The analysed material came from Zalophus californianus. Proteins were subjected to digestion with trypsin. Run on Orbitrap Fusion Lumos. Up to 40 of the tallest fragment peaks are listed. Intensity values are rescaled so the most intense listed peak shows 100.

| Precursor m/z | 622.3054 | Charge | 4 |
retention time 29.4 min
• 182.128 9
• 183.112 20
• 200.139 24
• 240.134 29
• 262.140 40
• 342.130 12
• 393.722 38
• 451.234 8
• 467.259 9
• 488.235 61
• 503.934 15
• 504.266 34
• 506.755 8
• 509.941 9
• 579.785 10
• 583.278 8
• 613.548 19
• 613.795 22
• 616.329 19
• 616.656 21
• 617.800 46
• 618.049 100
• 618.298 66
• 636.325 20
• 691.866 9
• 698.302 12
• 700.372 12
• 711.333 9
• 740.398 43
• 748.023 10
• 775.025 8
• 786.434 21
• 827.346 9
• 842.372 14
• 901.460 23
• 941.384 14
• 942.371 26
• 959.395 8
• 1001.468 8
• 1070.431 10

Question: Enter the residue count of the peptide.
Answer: Length: 21 residues.

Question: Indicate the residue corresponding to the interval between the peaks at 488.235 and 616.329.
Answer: The observed gap, 128.094, agrees with the residue mass of lysine (K), 128.095.

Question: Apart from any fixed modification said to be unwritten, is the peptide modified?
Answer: Yes, specifically deamidation on N5.

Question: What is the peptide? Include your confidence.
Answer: QVEKN(+0.98)DEDQKIEQDGIKPEDK
Match probability: 0.95

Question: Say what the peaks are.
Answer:
* 200.14 = a2
* 262.14 = y2
* 342.13 = int(PED)
* 393.72 = y7++
* 451.23 = y8++
* 488.24 = y4
* 506.76 = y9-NH3++
* 509.94 = y13+++
* 579.79 = y10++
* 583.28 = b5-NH3
* 616.33 = y5
* 617.80 = precursor-H2O++++
* 618.05 = precursor-NH3++++
* 618.30 = precursor-NH3++++ 13C
* 636.33 = y11++
* 691.87 = y12-NH3++
* 698.30 = b6-NH3
* 700.37 = y12++
* 786.43 = y7
* 827.35 = b7-NH3
* 842.37 = b14-NH3++
* 901.46 = y8
* 941.38 = b8-H2O
* 942.37 = b8-NH3
* 959.40 = b8
* 1001.47 = y17++
* 1070.43 = b9-NH3